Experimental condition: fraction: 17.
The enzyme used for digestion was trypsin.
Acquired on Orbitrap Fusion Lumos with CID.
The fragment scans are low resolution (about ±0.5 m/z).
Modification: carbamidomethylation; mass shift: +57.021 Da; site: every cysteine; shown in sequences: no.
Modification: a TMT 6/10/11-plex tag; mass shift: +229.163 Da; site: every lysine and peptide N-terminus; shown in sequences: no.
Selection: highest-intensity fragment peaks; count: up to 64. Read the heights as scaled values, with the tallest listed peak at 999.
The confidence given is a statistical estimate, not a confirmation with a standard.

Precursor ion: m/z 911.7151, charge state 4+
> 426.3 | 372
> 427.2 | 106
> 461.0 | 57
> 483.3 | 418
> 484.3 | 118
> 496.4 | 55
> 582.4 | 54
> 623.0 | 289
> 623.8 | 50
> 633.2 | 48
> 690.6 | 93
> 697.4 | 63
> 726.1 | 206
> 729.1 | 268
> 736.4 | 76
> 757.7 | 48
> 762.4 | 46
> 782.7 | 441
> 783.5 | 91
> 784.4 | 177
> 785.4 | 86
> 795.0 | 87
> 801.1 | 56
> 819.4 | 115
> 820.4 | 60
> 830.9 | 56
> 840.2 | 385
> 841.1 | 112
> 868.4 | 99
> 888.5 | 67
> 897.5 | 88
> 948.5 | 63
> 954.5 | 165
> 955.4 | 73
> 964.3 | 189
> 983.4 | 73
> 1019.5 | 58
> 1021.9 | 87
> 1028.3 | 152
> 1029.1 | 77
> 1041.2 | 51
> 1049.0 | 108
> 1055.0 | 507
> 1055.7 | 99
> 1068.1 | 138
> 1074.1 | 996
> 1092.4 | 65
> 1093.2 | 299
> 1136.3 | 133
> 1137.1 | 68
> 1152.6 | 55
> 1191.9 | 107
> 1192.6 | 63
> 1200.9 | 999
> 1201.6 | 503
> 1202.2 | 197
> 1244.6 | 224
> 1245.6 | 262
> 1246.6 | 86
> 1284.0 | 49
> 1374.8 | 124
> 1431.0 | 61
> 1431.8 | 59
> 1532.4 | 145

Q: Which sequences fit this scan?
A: ILHTLLASGEDALDFTQESEPSYISDVGPPGR (99%)

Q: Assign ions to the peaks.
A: 426.3 y(4); 483.3 y(5); 582.4 y(6); 697.4 y(7); 784.4 y(8); 897.5 y(9); 1244.6 y(12); 623.0 y(12)(2+); 983.4 y(18)(2+); 1041.2 y(19)(2+); 461.0 b(6)(2+); 496.4 b(7)(2+); 690.6 b(11)(2+); 726.1 b(12)(2+); 782.7 b(13)(2+); 840.2 b(14)(2+); 964.3 b(16)(2+); 1028.3 b(17)(2+); 1092.4 b(18)(2+); 1136.3 b(19)(2+); 1200.9 b(20)(2+); 1431.0 b(24)(2+); 1191.9 b(20)-18(2+); 427.2 y(4) isotope; 484.3 y(5) isotope; 785.4 y(8) isotope

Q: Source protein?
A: Nuclear pore complex protein Nup93 (NUP93, Q8N1F7), residues 144 to 175.